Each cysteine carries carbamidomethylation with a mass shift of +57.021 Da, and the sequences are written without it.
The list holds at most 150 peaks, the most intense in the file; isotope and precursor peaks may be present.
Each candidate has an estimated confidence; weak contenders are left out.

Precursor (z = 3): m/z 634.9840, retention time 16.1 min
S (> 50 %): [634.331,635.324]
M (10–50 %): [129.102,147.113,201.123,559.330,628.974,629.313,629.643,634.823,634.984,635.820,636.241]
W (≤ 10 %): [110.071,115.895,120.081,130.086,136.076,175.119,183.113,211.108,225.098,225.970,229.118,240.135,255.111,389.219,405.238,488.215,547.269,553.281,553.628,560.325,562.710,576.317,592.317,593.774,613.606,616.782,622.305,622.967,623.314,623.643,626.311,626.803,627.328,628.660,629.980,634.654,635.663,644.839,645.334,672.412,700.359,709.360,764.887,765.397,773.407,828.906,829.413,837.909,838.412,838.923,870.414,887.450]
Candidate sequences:
* EVEQEHGLGN[+0.9840]HIGLGGQK, 0.95
Modifications: deamidation on N10 | Error: +3.7 ppm | Bond coverage: 11 of 17 | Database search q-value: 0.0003 | Source protein: Transmembrane protein 205 (tmem205, A0A2U9CQM2) | Residues: 119-136 | Species: Scophthalmus maximus | Observed mass: 1901.930 Da | Residues whose order the peaks leave open: G7-N10, G13-L14, G15-Q17
Marked peaks: p-H2O 3+ = 628.974, y1-H2O = 129.102, p-H2O 3+ isotope = 629.313, a2 = 201.123, p 3+ = 634.984, y6 = 559.330, y1 = 147.113, p-H2O 3+ 2nd isotope = 629.643, immonium H = 110.071, y13 2+ = 644.839, y16-H2O 2+ = 828.906, y16 2+ isotope = 838.412, y16 2+ = 837.909, y14 2+ = 709.360, y13 2+ isotope = 645.334, y14-H2O 2+ = 700.359, b2 = 229.118, b17-NH3 2+ = 870.414, y1-NH3 = 130.086, y17 2+ = 887.450, p-H2O 3+ 3rd isotope = 629.980, y16-H2O 2+ isotope = 829.413, y15-NH3 2+ = 764.887, y8 2+ = 405.238, y7 = 672.412, b2-H2O = 211.108, y12 2+ = 576.317, y15 2+ = 773.407, y4 = 389.219

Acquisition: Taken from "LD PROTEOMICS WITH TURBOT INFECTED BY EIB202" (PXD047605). The sample was sourced from Scophthalmus maximus. The sample: material: liver lipid droplets; time: 48 hours post-injection; treatment: PBS injection (control). The peptides come from proteins digested with trypsin. The peptide ions were fragmented by HCD; the mass spectrometer was Q Exactive HF.